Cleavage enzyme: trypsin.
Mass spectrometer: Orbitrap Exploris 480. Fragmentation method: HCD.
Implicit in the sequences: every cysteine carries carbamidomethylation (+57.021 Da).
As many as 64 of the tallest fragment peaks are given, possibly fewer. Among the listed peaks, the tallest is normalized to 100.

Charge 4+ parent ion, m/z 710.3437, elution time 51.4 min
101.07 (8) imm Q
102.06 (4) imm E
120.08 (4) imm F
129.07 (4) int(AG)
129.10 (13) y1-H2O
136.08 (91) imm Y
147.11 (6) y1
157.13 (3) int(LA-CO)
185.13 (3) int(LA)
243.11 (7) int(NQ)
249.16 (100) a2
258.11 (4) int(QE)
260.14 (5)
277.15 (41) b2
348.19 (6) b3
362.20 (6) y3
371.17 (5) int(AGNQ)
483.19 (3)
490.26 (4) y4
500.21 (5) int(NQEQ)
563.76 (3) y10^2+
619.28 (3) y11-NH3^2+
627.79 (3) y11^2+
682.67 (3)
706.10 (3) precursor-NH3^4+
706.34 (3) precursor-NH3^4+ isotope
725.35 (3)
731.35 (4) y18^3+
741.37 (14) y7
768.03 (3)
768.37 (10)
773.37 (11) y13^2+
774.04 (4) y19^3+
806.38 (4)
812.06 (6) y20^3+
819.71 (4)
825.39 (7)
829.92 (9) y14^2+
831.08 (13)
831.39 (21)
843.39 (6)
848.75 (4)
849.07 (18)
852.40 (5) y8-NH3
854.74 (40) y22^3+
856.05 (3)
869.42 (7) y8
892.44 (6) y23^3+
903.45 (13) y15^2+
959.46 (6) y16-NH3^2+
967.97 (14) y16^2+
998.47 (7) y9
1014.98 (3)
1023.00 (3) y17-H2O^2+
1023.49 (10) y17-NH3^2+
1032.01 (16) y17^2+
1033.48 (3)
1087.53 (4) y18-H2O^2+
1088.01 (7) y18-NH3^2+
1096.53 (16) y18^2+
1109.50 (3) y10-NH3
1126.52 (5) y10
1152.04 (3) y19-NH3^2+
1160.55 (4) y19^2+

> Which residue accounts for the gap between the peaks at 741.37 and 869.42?
gap=128.05; residue=glutamine (Q); residue mass=128.06

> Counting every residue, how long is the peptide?
It has 24 residues.

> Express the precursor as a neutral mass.
With 1.00728 as the proton mass, (m/z − 1.00728) × 4 = 2837.346 Da.

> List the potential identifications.
1) YLAGNQEQEFLKYQQEQGGHQSQK (confidence 99%)

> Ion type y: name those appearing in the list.
y1, y3, y4, y7, y8, y9, y10, y11, y13, y14, y15, y16, y17, y18, y19, y20, y22 and y23.

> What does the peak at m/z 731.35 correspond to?
The annotation at m/z 731.35 is y18^3+, which stands for the last 18 residues (EQEFLKYQQEQGGHQSQK), charge 3+.